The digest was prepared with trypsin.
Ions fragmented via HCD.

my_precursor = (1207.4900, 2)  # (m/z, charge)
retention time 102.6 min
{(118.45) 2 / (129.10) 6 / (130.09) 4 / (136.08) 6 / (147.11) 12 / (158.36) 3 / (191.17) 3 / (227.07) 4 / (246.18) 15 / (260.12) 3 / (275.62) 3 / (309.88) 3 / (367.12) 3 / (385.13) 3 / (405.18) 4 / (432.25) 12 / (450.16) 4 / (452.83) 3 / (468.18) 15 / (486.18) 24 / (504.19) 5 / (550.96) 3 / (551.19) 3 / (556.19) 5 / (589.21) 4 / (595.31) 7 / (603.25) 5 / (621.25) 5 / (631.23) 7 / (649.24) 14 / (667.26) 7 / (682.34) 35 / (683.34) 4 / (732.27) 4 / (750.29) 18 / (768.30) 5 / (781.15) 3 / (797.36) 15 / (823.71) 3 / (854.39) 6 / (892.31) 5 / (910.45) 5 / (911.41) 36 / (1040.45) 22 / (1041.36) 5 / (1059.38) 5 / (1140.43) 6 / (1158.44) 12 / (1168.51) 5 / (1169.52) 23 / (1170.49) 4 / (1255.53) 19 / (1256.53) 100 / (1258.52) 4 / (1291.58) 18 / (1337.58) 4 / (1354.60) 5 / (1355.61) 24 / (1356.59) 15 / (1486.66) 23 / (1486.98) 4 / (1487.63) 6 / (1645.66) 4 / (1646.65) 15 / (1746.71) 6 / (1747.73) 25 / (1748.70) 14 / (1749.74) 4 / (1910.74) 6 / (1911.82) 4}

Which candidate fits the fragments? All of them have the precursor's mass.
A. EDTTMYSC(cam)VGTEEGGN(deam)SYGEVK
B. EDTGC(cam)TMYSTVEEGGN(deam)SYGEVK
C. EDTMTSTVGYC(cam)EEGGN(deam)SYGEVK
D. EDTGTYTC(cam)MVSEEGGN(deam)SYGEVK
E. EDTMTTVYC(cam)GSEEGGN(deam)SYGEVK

D = EDTGTYTC(cam)MVSEEGGN(deam)SYGEVK. Tally of matched b and y ions: 9 for A, 9 for B, 10 for C, 19 for D and 11 for E.

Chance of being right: 99%
Peak assignments: 129.10 y1-H2O; 130.09 y1-NH3; 136.08 Imm-Y; 147.11 y1; 227.07 b2-H2O; 246.18 y2; 260.12 int(TGT); 385.13 b4-H2O; 432.25 y4; 486.18 b5-H2O; 504.19 b5; 556.19 int(YTC(cam)M); 595.31 y5; 649.24 b6-H2O; 667.26 b6; 682.34 y6; 750.29 b7-H2O; 768.30 b7; 797.36 y7; 854.39 y8; 911.41 y9; 1040.45 y10; 1041.36 b9-H2O; 1059.38 b9; 1140.43 b10-H2O; 1158.44 b10; 1256.53 y12; 1337.58 y13-H2O; 1355.61 y13; 1486.66 y14; 1646.65 y15; 1747.73 y16